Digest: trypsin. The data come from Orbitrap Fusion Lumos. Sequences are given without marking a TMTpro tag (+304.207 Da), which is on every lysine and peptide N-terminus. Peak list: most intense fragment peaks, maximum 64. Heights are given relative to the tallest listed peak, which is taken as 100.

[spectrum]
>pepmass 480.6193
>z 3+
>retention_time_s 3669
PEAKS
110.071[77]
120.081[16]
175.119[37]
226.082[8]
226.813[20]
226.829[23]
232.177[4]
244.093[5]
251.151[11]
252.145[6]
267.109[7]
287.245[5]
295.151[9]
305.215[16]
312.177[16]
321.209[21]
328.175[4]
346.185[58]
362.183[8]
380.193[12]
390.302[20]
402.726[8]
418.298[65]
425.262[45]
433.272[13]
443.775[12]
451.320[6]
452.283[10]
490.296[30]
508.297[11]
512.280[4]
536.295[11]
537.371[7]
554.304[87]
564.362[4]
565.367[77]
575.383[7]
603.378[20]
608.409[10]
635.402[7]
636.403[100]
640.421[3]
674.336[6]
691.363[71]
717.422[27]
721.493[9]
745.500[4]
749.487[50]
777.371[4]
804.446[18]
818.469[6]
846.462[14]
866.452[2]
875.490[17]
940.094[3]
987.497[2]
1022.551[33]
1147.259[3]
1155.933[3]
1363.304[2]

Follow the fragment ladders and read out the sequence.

The precursor's neutral mass is 1438.836 Da, given m/z 480.6193 and charge 3+.

y ions in order from the C-terminus, measured from water plus a proton (19.018):
y1 175.119: +156.101 = R
y2 312.177: +137.058 = H
y3 425.262: +113.085 = L/I
y4 554.304: +129.042 = E
y5 691.363: +137.059 = H
y6 804.446: +113.083 = L/I
y7 875.490: +71.044 = A
y8 1022.551: +147.061 = F
From the last y ion to the intact peptide (MH+): 417.29 = L/I with the terminal +304.21

Reading the b ions from the N-terminus, with a proton (1.007) as the start:
b1 418.298: +417.291 = L/I with the terminal +304.21
b2 565.367: +147.069 = F
b3 636.403: +71.036 = A
b4 749.487: +113.084 = L/I

Record: peptide IFALHELHR, matched; mass 1438.837 Da, calculated. The mass differences alone cannot distinguish L from I.

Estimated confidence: almost certain, 99%
What each peak is: imm H = 110.071; imm F = 120.081; y(1) = 175.119; internal-LH = 251.151; internal-HE = 267.109; y(2)-NH3 = 295.151; intact tag = 305.215; y(2) = 312.177; y(5)++ = 346.185; internal-LHE-H2O = 362.183; internal-LHE = 380.193; a(1) = 390.302; y(6)++ = 402.726; b(1) = 418.298; y(3) = 425.262; b(5)++ = 443.775; b(6)++ = 508.297; y(4)-H2O = 536.295; a(2) = 537.371; y(4) = 554.304; b(2) = 565.367; a(3) = 608.409; b(3) = 636.403; y(5)-NH3 = 674.336; y(5) = 691.363; a(4) = 721.493; b(4) = 749.487; y(6) = 804.446; y(7) = 875.490; y(8) = 1022.551